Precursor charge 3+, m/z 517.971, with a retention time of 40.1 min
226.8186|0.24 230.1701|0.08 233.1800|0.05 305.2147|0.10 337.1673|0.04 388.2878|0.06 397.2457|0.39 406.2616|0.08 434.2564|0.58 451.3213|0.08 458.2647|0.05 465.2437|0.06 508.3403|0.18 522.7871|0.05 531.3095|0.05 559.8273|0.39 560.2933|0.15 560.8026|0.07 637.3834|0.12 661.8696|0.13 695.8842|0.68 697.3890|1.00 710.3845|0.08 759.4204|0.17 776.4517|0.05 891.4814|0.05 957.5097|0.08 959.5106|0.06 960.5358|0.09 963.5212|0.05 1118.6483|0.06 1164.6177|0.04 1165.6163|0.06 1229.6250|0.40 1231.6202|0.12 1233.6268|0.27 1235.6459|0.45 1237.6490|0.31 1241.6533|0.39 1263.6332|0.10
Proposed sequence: (+304.21)-EPLDREGK(+304.21) (confidence 99%)
Modified residues: a TMTpro tag on the N-terminus and a TMTpro tag on K8
Elemental formula: C55[13C]14H116N14[15N]4O21
Cleavages seen: 6 of 7
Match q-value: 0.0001
Annotation: 451.32 is y1 +K(+304.21) | 508.34 is y2 +G | 637.38 is y3 +E | 397.25 is y4++ +R | 1118.65 is y7 +PLD | 559.83 is y7++ | 434.26 is b1 +(+304.21)-E | 531.31 is b2 +P | 759.42 is b4 +LD | 458.26 is b5++ +R | 522.79 is b6++ +E | 776.45 is y4-NH3 | 891.48 is y5-NH3 | 406.26 is a1 | 305.21 is whole tag

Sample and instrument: The protease used was trypsin. Spectrometer: Orbitrap Fusion Lumos.